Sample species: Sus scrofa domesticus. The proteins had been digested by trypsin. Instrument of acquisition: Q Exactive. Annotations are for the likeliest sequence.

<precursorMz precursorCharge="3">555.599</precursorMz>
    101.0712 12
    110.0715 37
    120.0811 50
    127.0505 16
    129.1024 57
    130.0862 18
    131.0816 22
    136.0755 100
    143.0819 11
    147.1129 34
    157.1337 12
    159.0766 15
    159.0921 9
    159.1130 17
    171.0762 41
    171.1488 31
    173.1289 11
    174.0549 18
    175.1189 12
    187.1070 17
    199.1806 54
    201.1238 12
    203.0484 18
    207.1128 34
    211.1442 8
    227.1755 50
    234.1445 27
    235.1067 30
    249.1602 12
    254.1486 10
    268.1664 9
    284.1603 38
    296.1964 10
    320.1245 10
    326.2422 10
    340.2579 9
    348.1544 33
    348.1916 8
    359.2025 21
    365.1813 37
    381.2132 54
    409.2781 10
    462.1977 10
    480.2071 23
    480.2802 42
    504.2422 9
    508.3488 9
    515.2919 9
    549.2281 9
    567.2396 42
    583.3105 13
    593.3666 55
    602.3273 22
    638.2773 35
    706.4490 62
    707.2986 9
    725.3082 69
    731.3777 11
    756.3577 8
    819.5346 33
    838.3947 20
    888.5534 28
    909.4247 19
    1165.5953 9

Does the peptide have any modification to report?
Yes, as follows: dioxidation on W14.

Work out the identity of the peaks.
{"y1": 147.11, "y2": 365.18, "y4": 567.24, "y5": 638.28, "y6": 725.31, "y7": 838.39, "y8": 909.42, "b2": 235.11, "b5": 480.21, "b7": 756.36, "y1-H2O": 129.10, "y1-NH3": 130.09, "y2-NH3": 348.15, "y4-H2O": 549.23, "y6-H2O": 707.30, "b5-H2O": 462.20, "a2": 207.11, "int YLA": 348.19, "immonium Y": 136.08, "immonium W": 159.09}

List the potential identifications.
YAASSYLALSASDW[+31.9898]K
ID confidence: 90%

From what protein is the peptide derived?
Ig lambda chain C region (P01846), residues 65 to 79; number of other genes with the same peptide: 12.

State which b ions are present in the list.
b2, b5 and b7.

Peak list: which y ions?
y1, y2, y4, y5, y6, y7 and y8.